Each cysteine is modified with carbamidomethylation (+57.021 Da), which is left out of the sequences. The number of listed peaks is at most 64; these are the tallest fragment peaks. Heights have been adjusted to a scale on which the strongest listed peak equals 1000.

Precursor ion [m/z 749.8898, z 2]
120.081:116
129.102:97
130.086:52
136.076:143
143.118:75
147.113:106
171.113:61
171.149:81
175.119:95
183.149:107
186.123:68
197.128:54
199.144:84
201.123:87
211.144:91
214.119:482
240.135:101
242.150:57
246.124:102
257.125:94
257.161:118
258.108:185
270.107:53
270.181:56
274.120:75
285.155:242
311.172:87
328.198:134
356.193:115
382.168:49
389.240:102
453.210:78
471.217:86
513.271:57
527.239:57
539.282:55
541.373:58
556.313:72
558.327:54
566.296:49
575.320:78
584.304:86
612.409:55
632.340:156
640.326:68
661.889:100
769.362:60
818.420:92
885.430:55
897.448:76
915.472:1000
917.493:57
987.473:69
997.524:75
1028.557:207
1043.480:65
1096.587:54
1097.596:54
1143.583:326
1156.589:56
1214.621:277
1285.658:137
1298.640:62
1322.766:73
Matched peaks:
ion	m/z
y1 +K	147.113
y3 +LE	389.240
y4 +W	575.320
y5 +G	632.340
y6 +W	818.420
y7 +P	915.472
y8 +L	1028.557
y9 +D	1143.583
y10 +A	1214.621
y11 +A	1285.658
b3 +GGV	214.119
b4 +A	285.155
b5 +A	356.193
b6 +D	471.217
b7 +L	584.304
y1-H2O	129.102
y1-NH3	130.086
b6-H2O	453.210
b7-H2O	566.296
a3	186.123
a4	257.161
a5	328.198
a7	556.313
int VA-CO	143.118
int VA	171.113
int LP-CO	183.149
int LP	211.144
int VAA	242.150
int AAD	258.108
int PWGW	527.239
int PWGWL	640.326
int PWGWLE	769.362
Top hit: GGVAADLPWGWLEK (99%)
Chemical formula: C71H103N17O19
Share of listed intensity explained: 68%
Backbone bonds with an ion: 10 of 13
Neutral mass: 1497.765 Da
Order not fixed by the main ion series: G1-V3, L12-E13

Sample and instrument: Experimental condition: organism: Synechococcus; treatment: cyanophage infection. Digestion enzyme: trypsin. Tandem mass spectra were obtained on Q Exactive by means of HCD fragmentation.